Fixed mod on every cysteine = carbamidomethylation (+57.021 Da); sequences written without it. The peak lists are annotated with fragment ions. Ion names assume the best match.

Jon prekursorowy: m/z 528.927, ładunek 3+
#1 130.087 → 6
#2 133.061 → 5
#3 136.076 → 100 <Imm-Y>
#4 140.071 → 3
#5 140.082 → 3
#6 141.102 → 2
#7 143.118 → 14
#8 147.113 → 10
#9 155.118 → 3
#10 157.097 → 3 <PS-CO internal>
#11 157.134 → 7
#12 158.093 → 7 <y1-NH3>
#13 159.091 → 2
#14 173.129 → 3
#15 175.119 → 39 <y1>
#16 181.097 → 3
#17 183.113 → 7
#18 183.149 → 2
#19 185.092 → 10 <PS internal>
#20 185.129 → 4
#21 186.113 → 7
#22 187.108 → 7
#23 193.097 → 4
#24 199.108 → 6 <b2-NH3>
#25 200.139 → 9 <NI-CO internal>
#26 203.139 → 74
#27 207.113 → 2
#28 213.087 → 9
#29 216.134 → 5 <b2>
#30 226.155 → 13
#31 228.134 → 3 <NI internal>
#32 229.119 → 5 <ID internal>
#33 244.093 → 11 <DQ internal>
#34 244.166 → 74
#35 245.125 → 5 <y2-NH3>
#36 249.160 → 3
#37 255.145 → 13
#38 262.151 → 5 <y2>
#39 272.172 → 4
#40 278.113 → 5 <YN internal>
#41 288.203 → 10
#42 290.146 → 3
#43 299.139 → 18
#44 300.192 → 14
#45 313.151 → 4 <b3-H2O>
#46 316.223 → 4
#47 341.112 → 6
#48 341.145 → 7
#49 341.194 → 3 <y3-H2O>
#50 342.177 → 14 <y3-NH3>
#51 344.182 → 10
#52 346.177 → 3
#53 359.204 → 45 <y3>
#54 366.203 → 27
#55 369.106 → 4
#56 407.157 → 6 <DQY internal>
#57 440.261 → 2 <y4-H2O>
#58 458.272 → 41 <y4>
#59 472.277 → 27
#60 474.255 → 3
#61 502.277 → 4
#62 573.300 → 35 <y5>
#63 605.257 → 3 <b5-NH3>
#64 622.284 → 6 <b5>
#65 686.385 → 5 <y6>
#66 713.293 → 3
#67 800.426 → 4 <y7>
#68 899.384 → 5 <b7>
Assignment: SKDQYYNIDVPSR
Certainty: 99%
Modified residues: none; Elemental formula: C69H105N19O24; Share of listed intensity explained: 47%; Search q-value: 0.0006; Residues whose order the peaks leave open: S1-K2, D3-Y5

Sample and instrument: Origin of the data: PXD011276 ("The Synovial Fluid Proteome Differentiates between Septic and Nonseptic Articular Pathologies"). Sample origin: Equus caballus. Experimental condition: material: synovial fluid; health: osteoarthritis; extract: ProteoMiner low-abundance protein enrichment, on-bead tryptic digest. Proteolysis was carried out with trypsin. For these measurements the instrument was Q Exactive.